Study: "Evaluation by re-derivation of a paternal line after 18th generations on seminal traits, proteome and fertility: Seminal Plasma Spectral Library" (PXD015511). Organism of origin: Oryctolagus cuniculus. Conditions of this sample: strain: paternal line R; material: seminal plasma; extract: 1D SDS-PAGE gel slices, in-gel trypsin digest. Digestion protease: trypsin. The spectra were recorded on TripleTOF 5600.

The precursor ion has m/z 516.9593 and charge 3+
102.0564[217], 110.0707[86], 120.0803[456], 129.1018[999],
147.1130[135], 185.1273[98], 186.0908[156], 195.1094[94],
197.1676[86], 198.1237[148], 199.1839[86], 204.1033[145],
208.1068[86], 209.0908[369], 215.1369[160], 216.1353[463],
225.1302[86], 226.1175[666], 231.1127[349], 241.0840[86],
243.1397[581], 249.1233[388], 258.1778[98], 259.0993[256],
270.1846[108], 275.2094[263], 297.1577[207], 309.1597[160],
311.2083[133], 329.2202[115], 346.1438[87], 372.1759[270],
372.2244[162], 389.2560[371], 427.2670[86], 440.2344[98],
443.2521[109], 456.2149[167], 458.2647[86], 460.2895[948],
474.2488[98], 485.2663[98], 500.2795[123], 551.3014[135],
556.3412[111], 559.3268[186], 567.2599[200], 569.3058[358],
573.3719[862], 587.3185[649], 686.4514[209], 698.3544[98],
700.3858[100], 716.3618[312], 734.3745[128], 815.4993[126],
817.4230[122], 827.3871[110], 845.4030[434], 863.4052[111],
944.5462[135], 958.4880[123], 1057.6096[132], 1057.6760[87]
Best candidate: EFSKLEEILANKK
Estimated probability: 99%
Modified residues: none; Chemical formula: C70H117N17O22; Monoisotopic mass: 1547.8559 Da; Bonds covered: 9 of 12; From protein: Glutathione S-transferase omega (GSTO1, A0A5F9DQL3); Taxon: Oryctolagus cuniculus; Precursor neutral mass: 1547.856 Da; Order not shown by the fragments: E1-K4
Annotation: 147.1130 = y1, 275.2094 = y2, 389.2560 = y3, 460.2895 = y4, 573.3719 = y5, 686.4514 = y6, 815.4993 = y7, 944.5462 = y8, 1057.6096 = y9, 734.3745 = b6, 863.4052 = b7, 129.1018 = y1-H2O, 258.1778 = y2-NH3, 372.2244 = y3-NH3, 556.3412 = y5-NH3, 346.1438 = b3-H2O, 587.3185 = b5-H2O, 716.3618 = b6-H2O, 845.4030 = b7-H2O, 958.4880 = b8-H2O, 102.0564 = a1, 249.1233 = a2, 185.1273 = internal-LA, 198.1237 = internal-SK-H2O, 216.1353 = internal-SK, 311.2083 = internal-SKL-H2O, 329.2202 = internal-SKL, 372.1759 = internal-LEE, 427.2670 = internal-LANK, 458.2647 = internal-SKLE, 120.0803 = immonium F